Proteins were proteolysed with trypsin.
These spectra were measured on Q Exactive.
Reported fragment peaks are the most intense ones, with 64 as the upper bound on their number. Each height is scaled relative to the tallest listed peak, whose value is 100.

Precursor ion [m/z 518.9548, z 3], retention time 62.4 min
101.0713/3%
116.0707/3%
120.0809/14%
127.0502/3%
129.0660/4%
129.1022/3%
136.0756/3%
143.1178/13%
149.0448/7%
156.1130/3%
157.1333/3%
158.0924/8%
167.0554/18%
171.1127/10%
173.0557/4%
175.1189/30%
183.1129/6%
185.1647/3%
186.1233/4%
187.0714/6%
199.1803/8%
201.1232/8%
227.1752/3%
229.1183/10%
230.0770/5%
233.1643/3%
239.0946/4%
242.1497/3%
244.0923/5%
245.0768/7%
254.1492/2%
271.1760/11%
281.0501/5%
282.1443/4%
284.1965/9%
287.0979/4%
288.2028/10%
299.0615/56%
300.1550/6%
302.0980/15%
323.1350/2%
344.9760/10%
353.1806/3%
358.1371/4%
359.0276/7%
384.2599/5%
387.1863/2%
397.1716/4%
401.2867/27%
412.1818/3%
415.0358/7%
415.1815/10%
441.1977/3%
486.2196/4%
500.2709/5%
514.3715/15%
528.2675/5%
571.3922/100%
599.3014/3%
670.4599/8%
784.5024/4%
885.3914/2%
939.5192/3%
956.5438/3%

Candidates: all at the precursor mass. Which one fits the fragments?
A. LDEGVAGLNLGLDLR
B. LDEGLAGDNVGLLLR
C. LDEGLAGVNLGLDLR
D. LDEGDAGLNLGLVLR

LDEGLAGDNVGLLLR, candidate B. b and y ions that find a matching peak: 4 for A, 13 for B, 7 for C and 7 for D.

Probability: 0.99
What each peak is: 101.07 is int AG-CO, 129.07 is int AG, 143.12 is int GL-CO, 158.09 is y1-NH3, 171.11 is int GL, 173.06 is int GD, 175.12 is y1, 187.07 is int EG, 199.18 is int LL-CO, 201.12 is a2, 227.18 is int LL, 229.12 is b2, 230.08 is int DN, 242.15 is int GLA, 244.09 is int AGD, 245.08 is int DE, 271.18 is y2-NH3, 282.14 is int EGL-H2O, 284.20 is int GLL, 287.10 is int GDN, 288.20 is y2, 300.16 is int EGL, 302.10 is int DEG, 358.14 is int AGDN, 384.26 is y3-NH3, 387.19 is a4, 397.17 is b4-H2O, 401.29 is y3, 415.18 is b4, 500.27 is a5, 514.37 is y4, 528.27 is b5, 571.39 is y5, 599.30 is b6, 670.46 is y6, 784.50 is y7, 885.39 is b9, 939.52 is y9-NH3, 956.54 is y9